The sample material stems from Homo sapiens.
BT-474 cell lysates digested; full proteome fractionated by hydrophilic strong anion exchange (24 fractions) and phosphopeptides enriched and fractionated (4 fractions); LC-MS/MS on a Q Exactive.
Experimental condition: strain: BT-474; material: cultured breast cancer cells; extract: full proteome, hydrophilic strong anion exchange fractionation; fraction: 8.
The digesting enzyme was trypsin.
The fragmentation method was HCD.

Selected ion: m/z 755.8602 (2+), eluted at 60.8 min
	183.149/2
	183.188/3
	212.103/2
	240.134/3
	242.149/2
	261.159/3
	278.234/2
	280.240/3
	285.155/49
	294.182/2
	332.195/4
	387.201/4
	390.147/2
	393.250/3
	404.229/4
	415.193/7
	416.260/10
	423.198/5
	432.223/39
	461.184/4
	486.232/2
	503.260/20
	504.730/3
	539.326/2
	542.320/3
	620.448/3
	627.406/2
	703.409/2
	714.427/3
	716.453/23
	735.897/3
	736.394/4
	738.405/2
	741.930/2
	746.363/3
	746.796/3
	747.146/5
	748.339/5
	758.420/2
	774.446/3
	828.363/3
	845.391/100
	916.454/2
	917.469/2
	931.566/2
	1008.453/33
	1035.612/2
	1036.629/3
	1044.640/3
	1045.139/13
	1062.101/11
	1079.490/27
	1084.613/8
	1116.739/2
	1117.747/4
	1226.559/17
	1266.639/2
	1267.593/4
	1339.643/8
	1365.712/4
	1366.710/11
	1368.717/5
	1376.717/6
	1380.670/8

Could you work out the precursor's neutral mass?
1509.706 Da, from (m/z − 1.00728) × 2.

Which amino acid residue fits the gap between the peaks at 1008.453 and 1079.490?
Between the peaks lies a gap of 71.037, matching alanine (A), for which the residue mass is 71.037.

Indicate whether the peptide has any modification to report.
Yes, carbamylation on the N-terminus and carbamidomethylation on C8.

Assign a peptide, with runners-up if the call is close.
(+43.01)-QLFAYPGC(+57.02)DAGIR (almost certain, 99%)

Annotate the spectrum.
242.149 int(AGI); 261.159 int(LF); 285.155 b2; 332.195 int(LFA); 404.229 a3; 415.193 b3-NH3; 416.260 y4; 423.198 y8^2+; 432.223 b3; 486.232 b4-NH3; 503.260 b4; 504.730 y9^2+; 748.339 y7; 828.363 y8-NH3; 845.391 y8; 1008.453 y9; 1079.490 y10; 1226.559 y11; 1339.643 y12

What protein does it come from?
Lipopolysaccharide-responsive and beige-like anchor protein (LRBA, P50851), residues 2813 to 2825.